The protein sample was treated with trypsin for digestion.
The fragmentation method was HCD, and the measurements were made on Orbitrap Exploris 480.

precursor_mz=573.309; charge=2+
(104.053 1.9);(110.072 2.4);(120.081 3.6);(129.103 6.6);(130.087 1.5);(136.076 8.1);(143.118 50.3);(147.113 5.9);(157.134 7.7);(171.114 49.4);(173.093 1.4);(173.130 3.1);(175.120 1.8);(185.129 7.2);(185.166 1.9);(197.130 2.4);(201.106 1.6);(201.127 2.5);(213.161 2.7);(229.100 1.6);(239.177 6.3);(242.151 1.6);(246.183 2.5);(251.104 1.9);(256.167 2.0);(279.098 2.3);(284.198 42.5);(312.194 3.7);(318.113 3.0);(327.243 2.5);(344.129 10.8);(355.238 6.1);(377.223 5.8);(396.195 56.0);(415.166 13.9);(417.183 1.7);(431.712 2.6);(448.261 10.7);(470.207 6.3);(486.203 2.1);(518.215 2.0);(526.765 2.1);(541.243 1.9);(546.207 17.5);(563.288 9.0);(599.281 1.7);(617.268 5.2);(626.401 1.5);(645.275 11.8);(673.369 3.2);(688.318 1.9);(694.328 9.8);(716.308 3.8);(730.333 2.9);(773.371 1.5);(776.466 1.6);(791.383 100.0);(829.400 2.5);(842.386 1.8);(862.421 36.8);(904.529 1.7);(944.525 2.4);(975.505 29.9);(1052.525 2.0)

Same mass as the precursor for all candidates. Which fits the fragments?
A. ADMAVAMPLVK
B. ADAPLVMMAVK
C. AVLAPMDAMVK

Answer: C

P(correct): 0.99
Ion assignments: [(104.05, "immonium M"), (129.10, "y1-H2O"), (130.09, "y1-NH3"), (143.12, "a2"), (147.11, "y1"), (157.13, "int. LA-CO"), (171.11, "b2"), (185.13, "int. LA"), (185.17, "int. VL-CO"), (201.11, "int. PM-CO"), (213.16, "int. VL"), (229.10, "int. PM"), (246.18, "y2"), (284.20, "b3"), (318.11, "int. MDA"), (327.24, "a4"), (344.13, "int. PMD"), (355.24, "b4"), (377.22, "y3"), (396.20, "y7++"), (415.17, "int. APMD"), (417.18, "int. DAMV"), (431.71, "y8++"), (448.26, "y4"), (546.21, "int. PMDAM"), (563.29, "y5"), (645.28, "int. PMDAMV"), (694.33, "y6"), (773.37, "y7-H2O"), (791.38, "y7"), (862.42, "y8"), (975.51, "y9")]